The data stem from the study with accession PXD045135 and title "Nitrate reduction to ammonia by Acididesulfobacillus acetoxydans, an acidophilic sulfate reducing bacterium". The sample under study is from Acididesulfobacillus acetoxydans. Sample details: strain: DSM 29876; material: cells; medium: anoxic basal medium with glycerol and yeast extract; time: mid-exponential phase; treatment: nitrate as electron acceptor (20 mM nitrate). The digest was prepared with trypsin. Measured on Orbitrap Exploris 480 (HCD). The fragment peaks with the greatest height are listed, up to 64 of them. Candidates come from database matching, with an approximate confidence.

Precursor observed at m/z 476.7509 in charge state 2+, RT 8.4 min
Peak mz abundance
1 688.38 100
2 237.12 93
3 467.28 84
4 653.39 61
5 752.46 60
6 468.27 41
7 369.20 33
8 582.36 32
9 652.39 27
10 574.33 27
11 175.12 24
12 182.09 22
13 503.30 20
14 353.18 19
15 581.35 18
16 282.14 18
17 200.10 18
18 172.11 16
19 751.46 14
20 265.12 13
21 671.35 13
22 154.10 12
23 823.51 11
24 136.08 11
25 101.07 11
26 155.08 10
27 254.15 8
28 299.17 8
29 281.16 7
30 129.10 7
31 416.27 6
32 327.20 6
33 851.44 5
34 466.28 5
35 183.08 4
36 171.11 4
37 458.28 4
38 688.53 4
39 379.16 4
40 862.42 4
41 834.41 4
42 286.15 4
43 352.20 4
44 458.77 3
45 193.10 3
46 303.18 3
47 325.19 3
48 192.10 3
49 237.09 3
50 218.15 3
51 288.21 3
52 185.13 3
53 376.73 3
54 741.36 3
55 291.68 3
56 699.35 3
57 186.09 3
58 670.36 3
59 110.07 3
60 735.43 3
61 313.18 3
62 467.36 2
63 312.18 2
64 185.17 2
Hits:
- TYNASIQR, probability 99%
Modifications: none
Calculated mass: 951.4774 Da
Error: +10.3 ppm
Share of listed intensity explained: 36%
Cleavages seen: 7 of 7
Protein's organism: Acididesulfobacillus acetoxydans
Measured neutral mass: 951.487 Da
Fragment ions:
imm. Q	101.07
imm. Y	136.08
y1	175.12
a2	237.12
b2	265.12
y2-NH3	286.15
y2	303.18
b3	379.16
y3	416.27
y4	503.30
y5	574.33
y6-H2O	670.36
y6-NH3	671.35
y6	688.38
y7-NH3	834.41
y7	851.44
Further peaks fit a co-eluting peptide: QAVALVGHR (2+), giving b2 200.10, b3 299.17, y2 312.18, y3 369.20, y4 468.27, y5 581.35, y6 652.39